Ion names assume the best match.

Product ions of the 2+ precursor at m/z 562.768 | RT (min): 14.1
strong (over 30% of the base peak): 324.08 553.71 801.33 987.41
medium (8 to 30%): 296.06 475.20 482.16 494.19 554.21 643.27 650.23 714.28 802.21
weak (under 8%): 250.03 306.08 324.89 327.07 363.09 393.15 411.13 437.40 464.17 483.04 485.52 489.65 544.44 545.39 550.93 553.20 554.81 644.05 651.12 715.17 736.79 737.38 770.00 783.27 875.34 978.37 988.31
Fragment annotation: 250.03 [y2], 296.06 [a2], 306.08 [b2-18], 324.08 [b2], 393.15 [b3-18], 411.13 [b3], 464.17 [b4-18], 475.20 [y4], 482.16 [b4], 483.04 [b4+i], 494.19 [y9^2], 553.71 [precursor-18^2], 643.27 [y6], 650.23 [b6], 651.12 [b6+i], 714.28 [y7], 715.17 [y7+i], 783.27 [y8-18], 801.33 [y8], 802.21 [y8+i], 875.34 [b8], 978.37 [b9], 987.41 [y9], 988.31 [y9+i]
Candidates, best first:
- HWSAPAPQCK (high)
Chemical formula: C50H73N15O13S | Intensity explained: 88% | Cleavages seen: 7 of 9 | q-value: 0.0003 | Measured neutral mass: 1123.521 Da

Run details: Sample organism: Homo sapiens. The protease used was trypsin. Spectra were acquired on LTQ Orbitrap Velos. Fragment tolerance: 0.5 m/z.